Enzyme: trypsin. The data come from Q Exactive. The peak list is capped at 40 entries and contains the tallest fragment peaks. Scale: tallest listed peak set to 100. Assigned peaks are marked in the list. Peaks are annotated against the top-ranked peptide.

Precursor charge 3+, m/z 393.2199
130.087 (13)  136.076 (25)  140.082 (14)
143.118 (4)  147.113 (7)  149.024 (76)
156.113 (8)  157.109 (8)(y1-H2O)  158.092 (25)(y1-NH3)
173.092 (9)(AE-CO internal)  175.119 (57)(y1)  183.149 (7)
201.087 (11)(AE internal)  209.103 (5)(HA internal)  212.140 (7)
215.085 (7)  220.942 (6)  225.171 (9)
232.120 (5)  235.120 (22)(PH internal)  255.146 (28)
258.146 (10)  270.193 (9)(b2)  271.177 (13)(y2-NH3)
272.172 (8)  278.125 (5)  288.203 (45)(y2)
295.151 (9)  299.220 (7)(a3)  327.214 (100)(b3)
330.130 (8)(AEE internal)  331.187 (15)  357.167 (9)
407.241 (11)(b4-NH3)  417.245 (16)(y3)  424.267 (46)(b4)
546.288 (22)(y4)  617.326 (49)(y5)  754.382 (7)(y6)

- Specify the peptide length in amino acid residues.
  It contains 10 residues.

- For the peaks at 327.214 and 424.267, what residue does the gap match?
  gap=97.053; residue=proline (P); residue mass=97.053

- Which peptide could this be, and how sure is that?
  RLGPHAEELR, probability 99%